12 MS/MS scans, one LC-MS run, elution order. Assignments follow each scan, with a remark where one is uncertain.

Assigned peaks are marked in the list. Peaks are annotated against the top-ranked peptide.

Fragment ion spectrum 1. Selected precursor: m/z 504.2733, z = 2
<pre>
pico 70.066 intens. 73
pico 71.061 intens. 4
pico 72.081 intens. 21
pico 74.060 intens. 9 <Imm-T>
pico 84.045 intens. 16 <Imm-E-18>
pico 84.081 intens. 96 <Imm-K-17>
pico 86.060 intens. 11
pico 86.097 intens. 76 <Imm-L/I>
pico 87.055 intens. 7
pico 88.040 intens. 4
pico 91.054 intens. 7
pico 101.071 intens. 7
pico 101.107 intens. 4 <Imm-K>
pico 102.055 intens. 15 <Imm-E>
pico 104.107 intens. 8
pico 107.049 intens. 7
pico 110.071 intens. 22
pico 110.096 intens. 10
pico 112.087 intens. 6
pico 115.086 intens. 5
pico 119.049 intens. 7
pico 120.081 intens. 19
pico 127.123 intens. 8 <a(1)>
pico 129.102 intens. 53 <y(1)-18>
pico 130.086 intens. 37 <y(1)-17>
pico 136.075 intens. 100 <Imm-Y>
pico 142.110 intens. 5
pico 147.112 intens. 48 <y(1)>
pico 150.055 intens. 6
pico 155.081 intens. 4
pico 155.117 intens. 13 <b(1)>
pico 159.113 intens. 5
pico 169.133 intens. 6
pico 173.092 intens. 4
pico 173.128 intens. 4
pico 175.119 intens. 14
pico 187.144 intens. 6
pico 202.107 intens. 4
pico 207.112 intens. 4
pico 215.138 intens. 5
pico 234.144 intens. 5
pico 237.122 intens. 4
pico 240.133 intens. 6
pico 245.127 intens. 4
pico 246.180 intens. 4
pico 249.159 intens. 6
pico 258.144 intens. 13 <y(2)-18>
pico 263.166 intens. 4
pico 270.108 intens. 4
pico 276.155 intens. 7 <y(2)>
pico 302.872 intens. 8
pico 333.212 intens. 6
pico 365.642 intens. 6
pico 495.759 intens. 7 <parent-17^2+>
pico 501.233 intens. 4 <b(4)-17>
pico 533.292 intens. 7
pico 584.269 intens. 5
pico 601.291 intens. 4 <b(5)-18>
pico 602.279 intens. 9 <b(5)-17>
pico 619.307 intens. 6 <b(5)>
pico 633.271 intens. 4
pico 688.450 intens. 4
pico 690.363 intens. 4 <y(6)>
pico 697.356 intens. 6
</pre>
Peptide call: [Delta:H(2)C(2)]-KYEATLEK
Conf.: 0.90
Share of listed intensity explained: 59%
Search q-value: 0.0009
Order not shown by the fragments: E3-T5

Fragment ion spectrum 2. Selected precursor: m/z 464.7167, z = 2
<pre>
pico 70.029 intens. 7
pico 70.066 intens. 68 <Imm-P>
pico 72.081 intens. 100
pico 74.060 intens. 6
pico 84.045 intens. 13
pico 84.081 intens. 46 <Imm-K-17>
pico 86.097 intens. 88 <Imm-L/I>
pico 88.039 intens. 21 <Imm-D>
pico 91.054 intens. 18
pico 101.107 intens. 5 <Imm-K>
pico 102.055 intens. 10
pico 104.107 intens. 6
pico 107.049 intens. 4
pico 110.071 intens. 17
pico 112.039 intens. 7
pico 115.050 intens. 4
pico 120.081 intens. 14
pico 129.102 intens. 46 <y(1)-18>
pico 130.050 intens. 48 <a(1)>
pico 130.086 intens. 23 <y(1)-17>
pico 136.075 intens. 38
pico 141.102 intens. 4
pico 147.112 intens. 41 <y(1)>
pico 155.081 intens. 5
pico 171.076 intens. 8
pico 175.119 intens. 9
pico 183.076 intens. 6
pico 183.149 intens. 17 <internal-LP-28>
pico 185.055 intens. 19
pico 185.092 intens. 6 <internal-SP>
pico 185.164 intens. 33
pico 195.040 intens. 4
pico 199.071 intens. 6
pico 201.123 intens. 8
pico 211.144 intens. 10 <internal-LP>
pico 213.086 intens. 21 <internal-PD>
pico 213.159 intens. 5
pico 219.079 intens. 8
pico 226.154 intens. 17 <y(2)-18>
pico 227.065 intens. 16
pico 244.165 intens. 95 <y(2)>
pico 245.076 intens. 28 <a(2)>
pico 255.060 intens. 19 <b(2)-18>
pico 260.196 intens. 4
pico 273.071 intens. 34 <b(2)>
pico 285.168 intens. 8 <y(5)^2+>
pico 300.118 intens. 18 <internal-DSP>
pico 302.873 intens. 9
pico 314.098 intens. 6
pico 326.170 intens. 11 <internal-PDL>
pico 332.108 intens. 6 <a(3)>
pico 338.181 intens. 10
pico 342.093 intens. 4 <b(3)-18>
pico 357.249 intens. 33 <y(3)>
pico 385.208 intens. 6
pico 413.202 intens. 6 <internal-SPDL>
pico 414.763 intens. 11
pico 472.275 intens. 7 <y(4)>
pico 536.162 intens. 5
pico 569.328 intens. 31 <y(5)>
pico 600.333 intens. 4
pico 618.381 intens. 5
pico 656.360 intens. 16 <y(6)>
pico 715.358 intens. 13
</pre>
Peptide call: [Acetyl]-DDSPDLPK
Conf.: 0.75

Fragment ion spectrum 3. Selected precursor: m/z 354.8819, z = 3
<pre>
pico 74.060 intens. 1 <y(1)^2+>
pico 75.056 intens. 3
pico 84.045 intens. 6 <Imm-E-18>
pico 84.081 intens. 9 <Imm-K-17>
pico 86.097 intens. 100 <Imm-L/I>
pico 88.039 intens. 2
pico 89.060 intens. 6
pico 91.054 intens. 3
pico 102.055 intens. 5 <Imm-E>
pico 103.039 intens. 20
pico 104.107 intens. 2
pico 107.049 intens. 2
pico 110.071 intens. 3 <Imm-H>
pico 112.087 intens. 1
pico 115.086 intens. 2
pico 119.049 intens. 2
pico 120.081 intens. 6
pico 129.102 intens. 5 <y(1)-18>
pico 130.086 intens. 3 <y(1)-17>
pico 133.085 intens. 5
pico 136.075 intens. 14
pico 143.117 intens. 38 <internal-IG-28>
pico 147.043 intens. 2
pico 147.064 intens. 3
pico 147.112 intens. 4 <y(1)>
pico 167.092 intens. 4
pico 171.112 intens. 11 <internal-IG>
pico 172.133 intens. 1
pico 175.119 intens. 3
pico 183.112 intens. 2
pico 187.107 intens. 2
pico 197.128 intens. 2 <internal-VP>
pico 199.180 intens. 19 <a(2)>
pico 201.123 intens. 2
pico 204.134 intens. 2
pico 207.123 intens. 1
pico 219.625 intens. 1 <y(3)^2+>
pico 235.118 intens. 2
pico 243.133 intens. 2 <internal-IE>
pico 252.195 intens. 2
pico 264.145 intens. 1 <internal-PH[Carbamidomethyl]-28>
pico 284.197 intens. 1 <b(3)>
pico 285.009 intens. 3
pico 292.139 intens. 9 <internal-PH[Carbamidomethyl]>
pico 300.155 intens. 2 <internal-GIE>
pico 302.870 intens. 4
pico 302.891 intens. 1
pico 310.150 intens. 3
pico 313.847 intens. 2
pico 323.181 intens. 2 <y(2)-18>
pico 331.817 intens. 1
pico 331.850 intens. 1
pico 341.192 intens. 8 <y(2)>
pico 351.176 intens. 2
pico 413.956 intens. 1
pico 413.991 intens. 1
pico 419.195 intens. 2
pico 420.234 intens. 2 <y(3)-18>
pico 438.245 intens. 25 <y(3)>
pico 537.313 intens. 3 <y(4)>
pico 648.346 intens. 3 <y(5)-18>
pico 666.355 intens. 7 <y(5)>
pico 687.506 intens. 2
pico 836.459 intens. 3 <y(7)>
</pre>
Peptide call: LIGIEVPH[Carbamidomethyl]K
Conf.: 0.90
Share of listed intensity explained: 70%
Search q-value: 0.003
Order not shown by the fragments: none

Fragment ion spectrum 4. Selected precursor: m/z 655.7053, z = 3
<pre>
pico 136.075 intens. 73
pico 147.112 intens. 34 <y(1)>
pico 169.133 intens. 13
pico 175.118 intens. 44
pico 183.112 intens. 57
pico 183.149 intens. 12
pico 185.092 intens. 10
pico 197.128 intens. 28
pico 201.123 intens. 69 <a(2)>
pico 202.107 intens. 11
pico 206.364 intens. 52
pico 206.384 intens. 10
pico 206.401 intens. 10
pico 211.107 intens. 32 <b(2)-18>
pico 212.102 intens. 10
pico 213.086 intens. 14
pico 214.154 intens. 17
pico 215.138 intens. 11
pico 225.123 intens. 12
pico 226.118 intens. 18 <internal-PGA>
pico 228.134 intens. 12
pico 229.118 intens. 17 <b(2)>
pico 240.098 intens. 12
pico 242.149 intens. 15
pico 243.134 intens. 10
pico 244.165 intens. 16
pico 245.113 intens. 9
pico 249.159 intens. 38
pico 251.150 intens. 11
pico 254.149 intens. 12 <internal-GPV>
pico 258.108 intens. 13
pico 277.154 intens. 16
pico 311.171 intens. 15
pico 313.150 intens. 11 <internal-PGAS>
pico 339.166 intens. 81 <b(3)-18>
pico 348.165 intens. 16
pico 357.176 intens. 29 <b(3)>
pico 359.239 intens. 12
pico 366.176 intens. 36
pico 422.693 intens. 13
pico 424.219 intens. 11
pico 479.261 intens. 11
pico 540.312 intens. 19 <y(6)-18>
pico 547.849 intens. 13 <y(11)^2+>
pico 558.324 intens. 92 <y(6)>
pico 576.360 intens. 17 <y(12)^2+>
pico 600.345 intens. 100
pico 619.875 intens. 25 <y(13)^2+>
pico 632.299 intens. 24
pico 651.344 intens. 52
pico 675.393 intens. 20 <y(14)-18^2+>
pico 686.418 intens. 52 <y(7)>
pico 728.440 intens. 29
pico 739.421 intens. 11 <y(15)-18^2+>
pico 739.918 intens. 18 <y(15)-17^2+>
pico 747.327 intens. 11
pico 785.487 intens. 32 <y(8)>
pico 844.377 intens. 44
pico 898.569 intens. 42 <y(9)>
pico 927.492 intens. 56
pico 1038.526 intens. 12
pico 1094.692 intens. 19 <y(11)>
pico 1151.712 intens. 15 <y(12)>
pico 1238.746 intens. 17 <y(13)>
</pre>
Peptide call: EVQLQESGPVLVKPGASVK
Conf.: 0.75

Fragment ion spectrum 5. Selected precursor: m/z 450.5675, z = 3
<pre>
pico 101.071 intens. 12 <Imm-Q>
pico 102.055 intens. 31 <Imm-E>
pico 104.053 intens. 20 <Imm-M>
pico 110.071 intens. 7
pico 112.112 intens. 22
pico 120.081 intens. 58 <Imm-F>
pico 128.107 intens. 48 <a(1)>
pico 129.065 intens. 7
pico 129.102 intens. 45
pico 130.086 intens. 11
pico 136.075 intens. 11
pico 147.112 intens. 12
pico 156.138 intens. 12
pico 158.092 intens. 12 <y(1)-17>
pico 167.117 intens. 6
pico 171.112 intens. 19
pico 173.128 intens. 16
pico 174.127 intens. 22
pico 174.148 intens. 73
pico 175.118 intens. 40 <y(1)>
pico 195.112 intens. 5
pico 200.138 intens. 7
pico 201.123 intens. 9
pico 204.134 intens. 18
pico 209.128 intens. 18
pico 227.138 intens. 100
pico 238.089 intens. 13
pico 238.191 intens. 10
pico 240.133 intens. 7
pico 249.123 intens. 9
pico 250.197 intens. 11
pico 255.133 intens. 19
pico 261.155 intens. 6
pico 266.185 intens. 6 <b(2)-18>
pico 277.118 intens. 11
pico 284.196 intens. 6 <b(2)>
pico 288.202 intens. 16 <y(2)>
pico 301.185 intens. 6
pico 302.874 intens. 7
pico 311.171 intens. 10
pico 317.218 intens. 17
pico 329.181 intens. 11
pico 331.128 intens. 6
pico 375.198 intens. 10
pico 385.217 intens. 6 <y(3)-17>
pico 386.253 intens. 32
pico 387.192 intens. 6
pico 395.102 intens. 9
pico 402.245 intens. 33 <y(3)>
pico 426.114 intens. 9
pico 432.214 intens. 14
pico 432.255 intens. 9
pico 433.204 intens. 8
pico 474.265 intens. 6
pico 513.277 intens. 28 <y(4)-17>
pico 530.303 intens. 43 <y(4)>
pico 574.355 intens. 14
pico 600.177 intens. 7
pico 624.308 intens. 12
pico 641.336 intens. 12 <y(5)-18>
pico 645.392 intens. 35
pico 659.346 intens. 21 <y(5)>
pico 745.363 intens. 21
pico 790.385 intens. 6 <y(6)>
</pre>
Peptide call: [Acetyl]-IKFEMEQNLR
Conf.: 0.65
Other candidates: IK[Acetyl]FEMEQNLR, probability 0.20

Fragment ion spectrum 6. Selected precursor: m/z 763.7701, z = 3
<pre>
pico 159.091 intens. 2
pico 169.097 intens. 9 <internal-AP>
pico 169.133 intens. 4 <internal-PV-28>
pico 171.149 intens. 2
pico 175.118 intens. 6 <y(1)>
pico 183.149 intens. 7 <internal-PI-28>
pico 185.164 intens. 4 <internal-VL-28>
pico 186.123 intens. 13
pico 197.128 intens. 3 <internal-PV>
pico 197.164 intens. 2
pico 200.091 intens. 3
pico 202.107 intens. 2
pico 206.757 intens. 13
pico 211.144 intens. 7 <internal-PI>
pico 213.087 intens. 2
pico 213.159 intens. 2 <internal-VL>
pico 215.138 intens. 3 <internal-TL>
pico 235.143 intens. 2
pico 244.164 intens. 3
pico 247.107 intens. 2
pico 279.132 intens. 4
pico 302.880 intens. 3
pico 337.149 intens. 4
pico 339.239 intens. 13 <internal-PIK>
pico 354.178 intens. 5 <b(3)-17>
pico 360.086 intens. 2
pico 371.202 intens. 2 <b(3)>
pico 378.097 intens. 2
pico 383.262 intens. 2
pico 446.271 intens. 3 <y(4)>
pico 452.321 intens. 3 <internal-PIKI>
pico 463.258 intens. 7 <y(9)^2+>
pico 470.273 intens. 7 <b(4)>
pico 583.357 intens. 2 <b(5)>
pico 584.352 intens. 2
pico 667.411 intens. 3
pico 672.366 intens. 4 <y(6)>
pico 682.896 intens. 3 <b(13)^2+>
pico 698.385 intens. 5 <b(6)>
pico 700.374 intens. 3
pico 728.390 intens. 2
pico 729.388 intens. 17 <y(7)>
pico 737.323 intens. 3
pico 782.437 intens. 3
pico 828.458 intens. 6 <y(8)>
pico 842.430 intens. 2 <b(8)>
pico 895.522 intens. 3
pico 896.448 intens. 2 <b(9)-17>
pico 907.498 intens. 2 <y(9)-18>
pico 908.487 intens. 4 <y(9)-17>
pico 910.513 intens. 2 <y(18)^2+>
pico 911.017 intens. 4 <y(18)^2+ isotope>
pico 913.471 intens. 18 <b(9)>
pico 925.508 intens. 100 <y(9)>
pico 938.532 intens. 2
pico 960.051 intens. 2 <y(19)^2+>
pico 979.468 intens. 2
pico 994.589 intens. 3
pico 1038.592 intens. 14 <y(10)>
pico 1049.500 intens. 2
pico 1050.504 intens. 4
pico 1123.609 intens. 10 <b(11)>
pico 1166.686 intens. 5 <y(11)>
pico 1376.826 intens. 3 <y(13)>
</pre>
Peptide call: GQK[Carbamidomethyl]VLDSGAPIKIPVGPETLGR
Conf.: 0.70

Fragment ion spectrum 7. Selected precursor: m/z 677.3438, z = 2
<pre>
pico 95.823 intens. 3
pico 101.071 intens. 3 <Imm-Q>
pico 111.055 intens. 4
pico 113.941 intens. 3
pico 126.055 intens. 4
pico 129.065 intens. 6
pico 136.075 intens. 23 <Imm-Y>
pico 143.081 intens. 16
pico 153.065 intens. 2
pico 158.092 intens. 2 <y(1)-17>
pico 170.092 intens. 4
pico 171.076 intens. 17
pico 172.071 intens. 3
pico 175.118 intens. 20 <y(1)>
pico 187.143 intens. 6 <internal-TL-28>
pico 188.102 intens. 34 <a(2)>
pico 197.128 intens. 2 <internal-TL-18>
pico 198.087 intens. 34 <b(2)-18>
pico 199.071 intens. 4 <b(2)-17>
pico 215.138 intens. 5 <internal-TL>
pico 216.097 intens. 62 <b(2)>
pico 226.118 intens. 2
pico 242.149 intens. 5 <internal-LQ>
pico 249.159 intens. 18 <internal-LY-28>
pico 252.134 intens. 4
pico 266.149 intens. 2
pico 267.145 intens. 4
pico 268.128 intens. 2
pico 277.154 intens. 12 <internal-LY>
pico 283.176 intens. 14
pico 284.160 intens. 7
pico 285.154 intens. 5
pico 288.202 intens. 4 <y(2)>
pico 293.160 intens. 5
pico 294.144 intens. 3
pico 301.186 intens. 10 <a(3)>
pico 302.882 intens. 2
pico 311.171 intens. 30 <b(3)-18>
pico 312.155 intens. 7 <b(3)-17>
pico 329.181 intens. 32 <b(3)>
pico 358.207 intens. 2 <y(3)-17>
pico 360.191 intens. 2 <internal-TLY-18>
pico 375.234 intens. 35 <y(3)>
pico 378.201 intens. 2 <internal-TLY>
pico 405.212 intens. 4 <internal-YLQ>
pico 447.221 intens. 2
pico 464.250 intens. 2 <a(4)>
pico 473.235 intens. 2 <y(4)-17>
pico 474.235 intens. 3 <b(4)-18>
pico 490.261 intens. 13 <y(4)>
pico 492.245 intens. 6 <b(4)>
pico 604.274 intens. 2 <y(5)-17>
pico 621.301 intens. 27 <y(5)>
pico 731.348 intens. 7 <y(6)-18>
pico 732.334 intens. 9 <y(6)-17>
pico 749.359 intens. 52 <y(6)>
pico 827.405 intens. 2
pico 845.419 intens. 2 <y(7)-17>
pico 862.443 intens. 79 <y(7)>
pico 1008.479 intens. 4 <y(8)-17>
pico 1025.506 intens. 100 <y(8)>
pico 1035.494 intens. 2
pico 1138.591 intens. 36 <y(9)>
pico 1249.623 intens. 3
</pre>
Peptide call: NTLYLQMS[Formyl]SLR
Conf.: 0.90
Share of listed intensity explained: 85%
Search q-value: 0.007
Order not shown by the fragments: N1-T2

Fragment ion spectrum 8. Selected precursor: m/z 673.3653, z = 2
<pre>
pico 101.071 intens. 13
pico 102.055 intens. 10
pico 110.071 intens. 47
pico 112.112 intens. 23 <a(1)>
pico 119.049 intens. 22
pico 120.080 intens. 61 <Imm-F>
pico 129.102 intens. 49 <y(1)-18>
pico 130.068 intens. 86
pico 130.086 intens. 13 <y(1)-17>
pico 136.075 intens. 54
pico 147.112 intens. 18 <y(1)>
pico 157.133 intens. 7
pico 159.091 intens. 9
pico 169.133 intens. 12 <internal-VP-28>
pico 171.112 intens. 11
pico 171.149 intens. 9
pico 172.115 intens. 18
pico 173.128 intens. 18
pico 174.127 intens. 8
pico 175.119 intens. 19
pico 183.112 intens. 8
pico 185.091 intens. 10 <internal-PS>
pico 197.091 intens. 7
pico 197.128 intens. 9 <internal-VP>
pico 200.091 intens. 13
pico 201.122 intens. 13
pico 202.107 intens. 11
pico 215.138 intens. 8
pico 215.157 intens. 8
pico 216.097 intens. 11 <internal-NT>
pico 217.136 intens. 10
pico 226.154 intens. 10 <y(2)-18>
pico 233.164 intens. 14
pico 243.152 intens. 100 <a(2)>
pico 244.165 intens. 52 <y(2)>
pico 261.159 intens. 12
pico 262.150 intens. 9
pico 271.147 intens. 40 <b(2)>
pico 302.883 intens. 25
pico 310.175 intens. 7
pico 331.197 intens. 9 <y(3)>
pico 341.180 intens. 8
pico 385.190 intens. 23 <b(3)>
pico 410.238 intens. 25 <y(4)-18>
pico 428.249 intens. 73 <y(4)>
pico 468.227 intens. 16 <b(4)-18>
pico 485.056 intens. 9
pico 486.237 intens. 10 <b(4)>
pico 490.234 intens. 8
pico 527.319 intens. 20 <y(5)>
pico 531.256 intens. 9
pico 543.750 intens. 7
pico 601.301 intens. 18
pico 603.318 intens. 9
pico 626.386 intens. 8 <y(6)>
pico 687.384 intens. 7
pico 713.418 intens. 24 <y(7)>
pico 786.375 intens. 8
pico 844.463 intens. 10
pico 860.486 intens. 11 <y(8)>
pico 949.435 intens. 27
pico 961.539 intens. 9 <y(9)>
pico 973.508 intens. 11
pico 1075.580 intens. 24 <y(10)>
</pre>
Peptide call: [Delta:H(2)C(2)]-IMNTFSVVPSPK
Conf.: 0.90
Share of listed intensity explained: 52%
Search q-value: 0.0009
Order not shown by the fragments: I1-M2

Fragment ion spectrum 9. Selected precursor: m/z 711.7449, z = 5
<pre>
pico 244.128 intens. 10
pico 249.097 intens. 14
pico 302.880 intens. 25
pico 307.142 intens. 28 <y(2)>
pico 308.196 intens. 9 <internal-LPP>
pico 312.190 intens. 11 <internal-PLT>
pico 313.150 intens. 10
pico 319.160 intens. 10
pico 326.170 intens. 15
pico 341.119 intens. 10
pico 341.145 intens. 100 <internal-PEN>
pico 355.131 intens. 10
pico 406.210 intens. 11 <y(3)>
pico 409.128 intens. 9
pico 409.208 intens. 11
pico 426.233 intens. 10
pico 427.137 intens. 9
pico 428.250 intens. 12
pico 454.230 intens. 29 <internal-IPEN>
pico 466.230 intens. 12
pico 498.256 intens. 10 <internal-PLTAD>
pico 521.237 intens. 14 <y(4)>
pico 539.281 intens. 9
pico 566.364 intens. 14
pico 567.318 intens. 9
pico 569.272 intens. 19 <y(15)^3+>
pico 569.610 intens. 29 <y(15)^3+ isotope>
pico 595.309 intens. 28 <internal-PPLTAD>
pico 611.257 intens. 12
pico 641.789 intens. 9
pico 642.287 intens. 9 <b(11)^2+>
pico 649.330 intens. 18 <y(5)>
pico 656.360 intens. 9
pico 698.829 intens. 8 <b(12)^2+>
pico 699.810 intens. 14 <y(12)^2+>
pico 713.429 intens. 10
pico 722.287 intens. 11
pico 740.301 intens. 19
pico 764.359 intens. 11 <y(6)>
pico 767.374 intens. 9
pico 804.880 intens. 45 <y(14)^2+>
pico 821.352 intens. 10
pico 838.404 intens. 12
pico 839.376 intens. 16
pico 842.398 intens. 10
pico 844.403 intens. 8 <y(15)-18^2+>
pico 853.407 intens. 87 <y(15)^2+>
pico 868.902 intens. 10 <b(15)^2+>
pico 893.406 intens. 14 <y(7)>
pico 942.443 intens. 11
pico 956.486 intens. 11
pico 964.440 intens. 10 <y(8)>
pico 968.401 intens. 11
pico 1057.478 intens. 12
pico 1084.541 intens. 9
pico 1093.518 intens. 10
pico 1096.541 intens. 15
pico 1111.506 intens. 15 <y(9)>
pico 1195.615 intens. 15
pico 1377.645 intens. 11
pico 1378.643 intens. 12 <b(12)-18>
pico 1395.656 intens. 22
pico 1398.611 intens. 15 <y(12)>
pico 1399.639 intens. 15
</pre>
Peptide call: SHC[Carbamidomethyl]IAEVEK[Carbamyl]DAIPENLPPLTADFAEDKDVC[Carbamidomethyl]K
Conf.: 0.45
Other candidates: [Carbamyl]-SHC[Carbamidomethyl]IAEVEKDAIPENLPPLTADFAEDKDVC[Carbamidomethyl]K, probability 0.20

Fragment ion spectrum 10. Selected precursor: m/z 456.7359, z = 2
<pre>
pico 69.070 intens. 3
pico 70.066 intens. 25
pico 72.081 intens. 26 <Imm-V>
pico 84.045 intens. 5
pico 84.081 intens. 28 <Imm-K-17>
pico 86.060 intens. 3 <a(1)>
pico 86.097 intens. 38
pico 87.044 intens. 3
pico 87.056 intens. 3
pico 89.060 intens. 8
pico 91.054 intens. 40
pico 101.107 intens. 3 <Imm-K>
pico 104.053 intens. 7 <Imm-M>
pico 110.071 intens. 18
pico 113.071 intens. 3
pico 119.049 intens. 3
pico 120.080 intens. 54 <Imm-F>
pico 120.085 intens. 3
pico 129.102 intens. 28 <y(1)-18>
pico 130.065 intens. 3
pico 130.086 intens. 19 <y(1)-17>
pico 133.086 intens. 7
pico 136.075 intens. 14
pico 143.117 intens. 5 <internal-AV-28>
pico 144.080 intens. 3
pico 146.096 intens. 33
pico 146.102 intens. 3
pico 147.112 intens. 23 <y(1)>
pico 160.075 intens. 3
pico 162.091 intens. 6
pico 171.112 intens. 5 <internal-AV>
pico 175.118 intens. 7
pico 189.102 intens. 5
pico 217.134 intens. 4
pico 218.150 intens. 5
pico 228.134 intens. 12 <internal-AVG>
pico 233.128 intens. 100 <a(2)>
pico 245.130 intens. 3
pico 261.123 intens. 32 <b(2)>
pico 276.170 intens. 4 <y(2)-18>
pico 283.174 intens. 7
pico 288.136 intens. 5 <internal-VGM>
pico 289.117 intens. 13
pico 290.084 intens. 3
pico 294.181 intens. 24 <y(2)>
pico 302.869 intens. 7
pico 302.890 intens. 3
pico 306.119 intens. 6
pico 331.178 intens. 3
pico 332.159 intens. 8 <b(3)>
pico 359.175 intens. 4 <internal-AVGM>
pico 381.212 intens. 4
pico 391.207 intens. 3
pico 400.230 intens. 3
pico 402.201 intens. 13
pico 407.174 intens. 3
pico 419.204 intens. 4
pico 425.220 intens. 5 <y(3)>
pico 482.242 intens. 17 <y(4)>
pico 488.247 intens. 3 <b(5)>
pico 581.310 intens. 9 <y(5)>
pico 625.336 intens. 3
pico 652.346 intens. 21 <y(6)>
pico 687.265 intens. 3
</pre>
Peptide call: [Delta:H(2)C(2)]-SFAVGMFK
Conf.: 0.85
Share of listed intensity explained: 58%
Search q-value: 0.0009
Order not shown by the fragments: S1-F2

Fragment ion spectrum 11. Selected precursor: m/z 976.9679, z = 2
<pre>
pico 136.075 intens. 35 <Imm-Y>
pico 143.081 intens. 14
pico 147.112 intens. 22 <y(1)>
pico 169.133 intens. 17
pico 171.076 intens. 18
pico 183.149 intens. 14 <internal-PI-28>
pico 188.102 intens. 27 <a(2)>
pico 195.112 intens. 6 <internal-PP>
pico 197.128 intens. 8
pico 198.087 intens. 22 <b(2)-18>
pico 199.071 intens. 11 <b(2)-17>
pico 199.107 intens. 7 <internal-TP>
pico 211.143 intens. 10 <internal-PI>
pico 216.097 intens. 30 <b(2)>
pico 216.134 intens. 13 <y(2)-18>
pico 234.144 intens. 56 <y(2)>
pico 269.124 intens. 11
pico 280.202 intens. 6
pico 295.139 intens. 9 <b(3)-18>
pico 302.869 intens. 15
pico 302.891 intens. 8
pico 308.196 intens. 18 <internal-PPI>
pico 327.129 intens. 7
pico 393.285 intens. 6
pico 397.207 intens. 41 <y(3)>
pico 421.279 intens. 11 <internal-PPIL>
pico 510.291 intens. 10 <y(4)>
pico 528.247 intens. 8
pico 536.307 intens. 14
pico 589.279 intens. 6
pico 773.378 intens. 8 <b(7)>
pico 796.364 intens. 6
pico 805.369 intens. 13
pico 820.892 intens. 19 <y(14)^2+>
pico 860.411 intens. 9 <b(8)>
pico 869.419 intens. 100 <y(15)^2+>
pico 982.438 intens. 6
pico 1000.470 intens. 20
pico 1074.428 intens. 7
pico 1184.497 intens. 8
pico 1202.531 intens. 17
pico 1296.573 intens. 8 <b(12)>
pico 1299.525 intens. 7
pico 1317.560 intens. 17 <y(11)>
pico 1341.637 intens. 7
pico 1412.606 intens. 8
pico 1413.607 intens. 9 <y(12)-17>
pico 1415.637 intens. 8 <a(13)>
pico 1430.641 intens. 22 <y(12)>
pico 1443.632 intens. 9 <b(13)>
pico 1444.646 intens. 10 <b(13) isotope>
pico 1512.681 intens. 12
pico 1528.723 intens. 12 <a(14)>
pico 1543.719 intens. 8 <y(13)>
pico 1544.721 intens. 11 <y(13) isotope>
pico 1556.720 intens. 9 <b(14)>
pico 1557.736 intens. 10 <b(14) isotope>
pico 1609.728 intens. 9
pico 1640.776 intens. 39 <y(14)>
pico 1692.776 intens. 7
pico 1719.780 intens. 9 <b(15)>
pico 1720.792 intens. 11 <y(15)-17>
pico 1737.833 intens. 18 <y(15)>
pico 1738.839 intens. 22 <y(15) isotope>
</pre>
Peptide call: NTPPILDSDGTYFLYSK with a sodium ion in place of a proton (+21.982 Da); the site is not settled
Conf.: 0.90

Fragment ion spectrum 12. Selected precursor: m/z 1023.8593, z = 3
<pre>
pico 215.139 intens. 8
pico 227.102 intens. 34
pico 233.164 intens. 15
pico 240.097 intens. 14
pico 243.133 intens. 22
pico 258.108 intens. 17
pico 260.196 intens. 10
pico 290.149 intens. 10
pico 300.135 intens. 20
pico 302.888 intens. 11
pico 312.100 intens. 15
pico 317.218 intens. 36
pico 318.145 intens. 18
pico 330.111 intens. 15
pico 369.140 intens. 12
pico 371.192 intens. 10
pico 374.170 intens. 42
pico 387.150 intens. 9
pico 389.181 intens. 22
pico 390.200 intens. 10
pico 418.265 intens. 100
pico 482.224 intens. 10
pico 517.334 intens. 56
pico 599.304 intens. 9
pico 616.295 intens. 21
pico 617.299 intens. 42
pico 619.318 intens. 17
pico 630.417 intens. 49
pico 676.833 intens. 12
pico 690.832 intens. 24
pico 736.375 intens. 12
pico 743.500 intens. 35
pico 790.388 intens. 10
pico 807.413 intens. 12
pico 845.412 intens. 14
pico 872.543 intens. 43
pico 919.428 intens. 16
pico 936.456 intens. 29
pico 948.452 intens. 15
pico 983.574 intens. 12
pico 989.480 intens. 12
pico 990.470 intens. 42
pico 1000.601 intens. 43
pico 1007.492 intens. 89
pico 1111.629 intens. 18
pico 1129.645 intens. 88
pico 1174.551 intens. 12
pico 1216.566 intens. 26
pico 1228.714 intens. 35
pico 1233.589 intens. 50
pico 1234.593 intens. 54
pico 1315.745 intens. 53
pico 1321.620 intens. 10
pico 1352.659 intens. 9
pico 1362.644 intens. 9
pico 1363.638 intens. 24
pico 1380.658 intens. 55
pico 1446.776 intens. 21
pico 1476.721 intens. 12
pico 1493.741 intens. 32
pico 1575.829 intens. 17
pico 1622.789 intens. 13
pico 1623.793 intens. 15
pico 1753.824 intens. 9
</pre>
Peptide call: no peptide assigned

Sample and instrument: The sample was taken from Mus musculus. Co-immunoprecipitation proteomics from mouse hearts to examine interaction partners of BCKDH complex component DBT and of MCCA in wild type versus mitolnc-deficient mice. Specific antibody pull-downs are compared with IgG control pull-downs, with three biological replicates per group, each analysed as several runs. The sample: genotype: wild type; treatment: IgG control pull-down. For digestion, trypsin was used. Which instrument and fragmentation? Q Exactive and HCD.